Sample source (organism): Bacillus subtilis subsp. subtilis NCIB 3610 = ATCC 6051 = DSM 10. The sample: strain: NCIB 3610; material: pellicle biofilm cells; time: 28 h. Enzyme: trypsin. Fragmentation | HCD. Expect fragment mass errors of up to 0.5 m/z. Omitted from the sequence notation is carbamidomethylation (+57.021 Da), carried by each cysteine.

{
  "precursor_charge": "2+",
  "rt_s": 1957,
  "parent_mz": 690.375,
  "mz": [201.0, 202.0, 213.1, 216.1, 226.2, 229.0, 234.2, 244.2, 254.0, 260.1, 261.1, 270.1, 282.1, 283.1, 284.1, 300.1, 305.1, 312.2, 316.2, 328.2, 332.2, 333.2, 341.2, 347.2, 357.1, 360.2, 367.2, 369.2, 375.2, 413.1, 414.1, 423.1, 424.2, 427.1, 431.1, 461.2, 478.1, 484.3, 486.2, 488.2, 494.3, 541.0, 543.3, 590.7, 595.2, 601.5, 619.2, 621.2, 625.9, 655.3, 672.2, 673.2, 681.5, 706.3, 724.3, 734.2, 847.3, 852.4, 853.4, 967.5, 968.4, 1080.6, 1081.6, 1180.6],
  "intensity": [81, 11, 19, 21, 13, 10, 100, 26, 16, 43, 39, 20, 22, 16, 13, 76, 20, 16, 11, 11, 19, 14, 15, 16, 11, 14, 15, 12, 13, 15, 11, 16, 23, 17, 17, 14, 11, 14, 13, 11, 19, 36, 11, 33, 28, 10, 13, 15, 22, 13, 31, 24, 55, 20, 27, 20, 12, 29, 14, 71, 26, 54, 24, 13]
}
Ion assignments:
y2 +SK: 234.2
y3 +L: 347.2
y4 +F: 494.3
y5 +T: 595.2
y6 +E: 724.3
y7 +K: 852.4
y8 +D: 967.5
y8 2+: 484.3
y9 +I: 1080.6
y9 2+: 541.0
y10 2+ +V: 590.7
y11 2+ +A: 625.9
b2 +EA: 201.0
b3 +V: 300.1
b4 +I: 413.1
y2-H2O: 216.1
b3-H2O: 282.1
precursor-H2O 2+: 681.5
y7 isotope: 853.4
y8 isotope: 968.4
y9 isotope: 1081.6
Call: EAVIDKETFLSK (confidence 0.99)
Monoisotopic mass: 1378.7344 Da
Matched intensity: 52%
Backbone bonds with an ion: 10 of 11
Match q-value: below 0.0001
From protein: Dihydroorotase (pyrC, P25995)
Protein positions: 384-395
Species: Bacillus subtilis